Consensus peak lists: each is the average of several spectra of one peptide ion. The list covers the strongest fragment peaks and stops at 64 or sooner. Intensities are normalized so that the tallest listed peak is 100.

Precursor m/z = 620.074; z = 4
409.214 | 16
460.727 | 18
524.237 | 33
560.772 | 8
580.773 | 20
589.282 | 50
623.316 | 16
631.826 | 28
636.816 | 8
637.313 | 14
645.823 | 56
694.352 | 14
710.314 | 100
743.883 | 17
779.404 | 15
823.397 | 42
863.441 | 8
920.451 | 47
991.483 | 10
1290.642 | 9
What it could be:
1. QSFHILHEQGIPVAPLWDSFR	0.99
Modifications: none; Calculated monoisotopic mass: 2476.2652 Da; Backbone bonds with an ion: 11 of 20; Order not fixed by the main ion series: Q1-H7, E8-Q9, S19-R21
Fragment annotation:
409.214 → y3
524.237 → y4
710.314 → y5
823.397 → y6
920.451 → y7
460.727 → y7(2+)
991.483 → y8
863.441 → b7
560.772 → b9(2+)
589.282 → b10(2+)
1290.642 → b11
645.823 → b11(2+)
694.352 → b12(2+)
743.883 → b13(2+)
779.404 → b14(2+)
580.773 → b10-NH3(2+)
636.816 → b11-H2O(2+)
637.313 → b11-NH3(2+)

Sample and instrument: Sample organism: Zea mays. Fragmentation | CID.